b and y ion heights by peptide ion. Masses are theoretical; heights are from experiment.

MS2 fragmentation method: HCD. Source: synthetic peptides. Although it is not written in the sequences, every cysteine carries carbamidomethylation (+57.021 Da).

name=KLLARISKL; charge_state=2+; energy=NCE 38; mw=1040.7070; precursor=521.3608
132.10: 0.06 (y1)
242.19: 0.04 (b2)
260.20: 0.05 (y2)
347.23: 0.02 (y3)
355.27: 0.02 (b3)
400.77: 0.02 (y7(2+))
455.81: 0.01 (b8(2+))
460.31: 0.02 (y4)
582.41: 0.03 (b5)
616.41: 0.03 (y5)
687.45: 0.32 (y6)
782.52: 0.26 (b7)
800.54: 1.00 (y7)
910.62: 0.03 (b8)
913.62: 0.61 (y8)

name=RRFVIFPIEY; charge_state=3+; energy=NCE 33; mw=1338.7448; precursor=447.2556
182.08: 0.49 (y1)
230.64: 0.02 (b3(2+))
280.18: 0.04 (b4(2+))
336.72: 0.18 (b5(2+))
410.25: 1.00 (b6(2+))
458.78: 0.91 (b7(2+))
515.32: 0.36 (b8(2+))
559.35: 0.02 (b4)
579.84: 0.33 (b9(2+))
672.43: 0.06 (b5)
819.50: 0.11 (b6)
916.55: 0.01 (b7)

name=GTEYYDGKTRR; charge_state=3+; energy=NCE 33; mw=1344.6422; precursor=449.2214
159.08: 0.14 (b2)
175.12: 0.17 (y1)
309.20: 0.95 (y5(2+))
366.71: 0.22 (y6(2+))
432.27: 0.04 (y3)
448.24: 0.61 (y7(2+))
529.77: 1.00 (y8(2+))
586.27: 0.08 (b10(2+))
594.29: 0.78 (y9(2+))
617.38: 0.04 (y5)
732.41: 0.05 (y6)

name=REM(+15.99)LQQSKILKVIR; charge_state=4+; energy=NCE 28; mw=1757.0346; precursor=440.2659
175.12: 0.30 (y1)
194.14: 0.09 (y3(2+))
217.10: 0.45 (b3(2+))
258.19: 0.05 (y4(2+))
273.64: 0.05 (b4(2+))
286.15: 0.23 (b2)
288.20: 0.32 (y2)
314.73: 0.04 (y5(2+))
319.56: 0.02 (y8(3+))
337.67: 0.07 (b5(2+))
362.24: 0.02 (y9(3+))
387.27: 0.57 (y3)
433.19: 1.00 (b3)
435.32: 0.12 (y7(2+))
478.83: 0.45 (y8(2+))
490.95: 0.02 (b12(3+))
509.26: 0.07 (b8(2+))
515.37: 0.30 (y4)
542.86: 0.50 (y9(2+))
546.27: 0.46 (b4)
565.80: 0.11 (b9(2+))
606.89: 0.12 (y10(2+))
622.34: 0.05 (b10(2+))
628.45: 0.23 (y5)
663.43: 0.04 (y11(2+))
674.33: 0.14 (b5)
686.39: 0.04 (b11(2+))
741.53: 0.12 (y6)
869.63: 0.04 (y7)
889.42: 0.04 (b7)

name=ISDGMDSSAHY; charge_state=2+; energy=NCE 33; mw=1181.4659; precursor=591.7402
182.08: 0.45 (y1)
201.12: 0.35 (b2)
316.15: 0.03 (b3)
319.14: 1.00 (y2)
373.17: 0.03 (b4)
390.18: 0.24 (y3)
477.21: 0.15 (y4)
564.24: 0.37 (y5)
679.27: 0.52 (y6)
810.31: 0.13 (y7)
867.33: 0.50 (y8)
982.36: 0.57 (y9)
1069.39: 0.86 (y10)

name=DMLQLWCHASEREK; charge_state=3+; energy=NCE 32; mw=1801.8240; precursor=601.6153
147.11: 0.04 (y1)
247.07: 0.95 (b2)
276.16: 0.02 (y2)
360.16: 0.18 (b3)
428.72: 0.19 (y7(2+))
432.26: 0.08 (y3)
488.22: 0.07 (b4)
508.73: 0.34 (y8(2+))
561.30: 0.06 (y4)
601.77: 0.60 (y9(2+))
648.33: 0.29 (y5)
658.31: 1.00 (y10(2+))
719.37: 0.38 (y6)
722.34: 0.50 (y11(2+))
778.89: 0.83 (y12(2+))
856.43: 0.38 (y7)
1016.46: 0.28 (y8)
1202.54: 0.16 (y9)
1315.62: 0.07 (y10)

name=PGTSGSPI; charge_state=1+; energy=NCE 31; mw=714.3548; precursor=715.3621
155.08: 0.14 (b2)
229.15: 0.84 (y2)
256.13: 0.31 (b3)
316.19: 0.11 (y3)
343.16: 0.22 (b4)
400.18: 0.11 (b5)
460.24: 0.03 (y5)
487.21: 1.00 (b6)
561.29: 0.04 (y6)
584.27: 0.15 (b7)
618.31: 0.04 (y7)